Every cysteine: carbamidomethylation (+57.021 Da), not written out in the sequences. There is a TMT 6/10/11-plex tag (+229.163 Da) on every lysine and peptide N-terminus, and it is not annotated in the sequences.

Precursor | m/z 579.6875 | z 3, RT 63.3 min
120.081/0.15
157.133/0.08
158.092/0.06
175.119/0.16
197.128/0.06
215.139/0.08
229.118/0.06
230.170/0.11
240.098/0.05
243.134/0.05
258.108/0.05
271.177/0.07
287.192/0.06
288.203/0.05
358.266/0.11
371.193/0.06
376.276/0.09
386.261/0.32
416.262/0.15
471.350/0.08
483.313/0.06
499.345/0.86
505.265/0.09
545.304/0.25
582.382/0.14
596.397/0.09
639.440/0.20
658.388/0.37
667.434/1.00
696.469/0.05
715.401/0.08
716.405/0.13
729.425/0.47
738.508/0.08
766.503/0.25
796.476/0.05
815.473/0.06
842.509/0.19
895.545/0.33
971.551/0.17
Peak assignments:
ion	m/z
b(5)	667.434
b(3)	499.345
y(6)	729.425
y(5)	658.388
b(7)	895.545
b(2)	386.261
y(4)	545.304
b(6)	766.503
a(5)	639.440
y(7)	842.509
y(8)	971.551
y(1)	175.119
y(3)	416.262
a(2)	358.266
whole tag	230.170
b(4)	596.397
a(3)	471.350
int EL-CO	215.139
a(6)	738.508
y(2)-NH3	271.177
int IEQ	371.193
int VE	229.118
y(1)-NH3	158.092
b(1)	287.192
y(2)	288.203
int EQ-H2O	240.098
int EQ	258.108
int EL	243.134
Top hit: GVLPAVELAIEQIR 0.99
Mods: only the fixed ones
Mass error: +0.4 ppm
Bonds covered: 13 of 13
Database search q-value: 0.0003
Source protein: Gamma-aminobutyric acid type B receptor subunit 2 (Gabbr2, O88871)
Residues the ladder does not order: none

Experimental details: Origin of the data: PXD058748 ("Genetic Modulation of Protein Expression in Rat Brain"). The sample was prepared from Rattus norvegicus. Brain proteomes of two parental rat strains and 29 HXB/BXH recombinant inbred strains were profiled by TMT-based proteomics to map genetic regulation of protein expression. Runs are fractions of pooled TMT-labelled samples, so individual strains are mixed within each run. Experimental condition: material: whole brain. Digest: trypsin. Data were collected with HCD fragmentation on Orbitrap Fusion.